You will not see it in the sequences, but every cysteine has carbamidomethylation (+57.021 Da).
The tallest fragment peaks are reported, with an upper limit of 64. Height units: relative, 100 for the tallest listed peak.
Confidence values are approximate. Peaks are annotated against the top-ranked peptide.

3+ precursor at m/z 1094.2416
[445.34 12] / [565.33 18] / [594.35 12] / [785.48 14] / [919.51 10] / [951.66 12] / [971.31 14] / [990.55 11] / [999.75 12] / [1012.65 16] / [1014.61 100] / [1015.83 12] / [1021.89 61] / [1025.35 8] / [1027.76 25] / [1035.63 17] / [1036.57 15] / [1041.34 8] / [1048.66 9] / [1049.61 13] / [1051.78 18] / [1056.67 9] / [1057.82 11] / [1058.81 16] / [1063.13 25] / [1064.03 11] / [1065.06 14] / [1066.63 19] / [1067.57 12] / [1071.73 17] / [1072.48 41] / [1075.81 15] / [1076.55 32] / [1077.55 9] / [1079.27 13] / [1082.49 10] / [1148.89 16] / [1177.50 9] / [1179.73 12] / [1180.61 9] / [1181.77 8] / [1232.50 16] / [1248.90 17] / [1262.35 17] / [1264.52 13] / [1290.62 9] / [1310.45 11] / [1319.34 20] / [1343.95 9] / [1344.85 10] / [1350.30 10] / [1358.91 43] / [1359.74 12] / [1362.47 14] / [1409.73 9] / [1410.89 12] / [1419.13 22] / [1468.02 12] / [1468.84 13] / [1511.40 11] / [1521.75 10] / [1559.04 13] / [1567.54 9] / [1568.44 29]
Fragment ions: 445.34 y4; 785.48 y7; 1012.65 y9; 1051.78 y20++; 1232.50 y23++; 1310.45 y25++; 1358.91 y26++; 565.33 b6; 919.51 b10; 1066.63 b11; 1179.73 b12; 1248.90 b25++; 1362.47 b27++; 1419.13 b28++; 1511.40 b30++; 1048.66 b11-H2O; 1559.04 b31-H2O++; 1409.73 y13-H2O or b28-H2O++; 1067.57 b11 isotope; 1180.61 b12 isotope
Sequence: TVPPAVPGVTFLSGGQSEEDATQNLNLINAIK (high, 90%)
Precursor mass error: +1.3 ppm
Explained intensity: 28%
Bond coverage: 11 of 31
Precursor neutral mass: 3279.703 Da

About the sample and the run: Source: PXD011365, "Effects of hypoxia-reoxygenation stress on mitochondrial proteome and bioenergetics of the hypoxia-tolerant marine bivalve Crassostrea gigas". The sample material stems from Magallana gigas. Cleaved with trypsin. Low-resolution MS/MS; allow 0.5 m/z on fragment masses.